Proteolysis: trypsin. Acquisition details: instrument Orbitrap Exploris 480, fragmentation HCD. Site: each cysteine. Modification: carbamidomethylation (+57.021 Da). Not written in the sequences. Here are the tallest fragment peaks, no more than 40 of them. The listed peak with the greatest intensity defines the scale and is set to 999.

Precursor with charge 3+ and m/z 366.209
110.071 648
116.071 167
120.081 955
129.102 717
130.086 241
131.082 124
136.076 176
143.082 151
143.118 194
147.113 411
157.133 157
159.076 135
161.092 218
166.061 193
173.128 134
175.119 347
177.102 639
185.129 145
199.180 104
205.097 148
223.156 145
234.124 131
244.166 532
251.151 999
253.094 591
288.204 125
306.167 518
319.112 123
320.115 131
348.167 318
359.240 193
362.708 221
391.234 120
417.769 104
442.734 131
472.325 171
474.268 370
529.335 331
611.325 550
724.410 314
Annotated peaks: 175.119 = y1 +R; 359.240 = y3 +IA; 474.268 = y4 +D; 611.325 = y5 +H; 306.167 = y5²⁺; 724.410 = y6 +L; 362.708 = y6²⁺; 161.092 = a2; 110.071 = immonium H
Rank 1: TSALLHDIAR 0.99
Elemental formula: C47H81N15O15
Monoisotopic mass: 1095.6037 Da
Matched intensity: 28%
Order taken from the database: T1-L4, I8-A9